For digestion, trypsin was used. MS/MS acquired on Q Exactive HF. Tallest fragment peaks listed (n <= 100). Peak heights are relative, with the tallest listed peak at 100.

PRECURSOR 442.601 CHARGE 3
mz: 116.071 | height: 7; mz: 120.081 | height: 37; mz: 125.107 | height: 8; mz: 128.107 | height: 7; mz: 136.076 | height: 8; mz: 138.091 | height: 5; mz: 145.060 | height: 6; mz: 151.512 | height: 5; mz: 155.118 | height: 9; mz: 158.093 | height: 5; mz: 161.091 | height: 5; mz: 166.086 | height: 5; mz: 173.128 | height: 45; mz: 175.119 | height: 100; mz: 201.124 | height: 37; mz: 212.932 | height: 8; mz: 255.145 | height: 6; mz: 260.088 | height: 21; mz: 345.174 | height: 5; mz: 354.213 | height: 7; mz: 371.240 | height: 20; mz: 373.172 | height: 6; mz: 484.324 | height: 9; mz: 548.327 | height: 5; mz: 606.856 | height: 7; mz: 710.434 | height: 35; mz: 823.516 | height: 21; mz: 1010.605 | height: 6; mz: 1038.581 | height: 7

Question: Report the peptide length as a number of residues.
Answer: The peptide has 12 residues.

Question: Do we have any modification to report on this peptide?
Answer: Nope.

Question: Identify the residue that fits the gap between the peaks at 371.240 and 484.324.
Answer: The difference is 113.084, which corresponds to leucine or isoleucine (L/I), residue mass 113.084.

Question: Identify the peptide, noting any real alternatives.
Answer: LSGDIISRLPVR
Conf.: 0.99

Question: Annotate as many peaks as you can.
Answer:
175.119  y1
173.128  a2
201.124  b2
710.434  y6-NH3
260.088  internal SGD
823.516  y7-NH3
371.240  y3
484.324  y4
354.213  y3-NH3
606.856  y11²⁺
145.060  internal SG
373.172  b4
158.093  y1-NH3
345.174  a4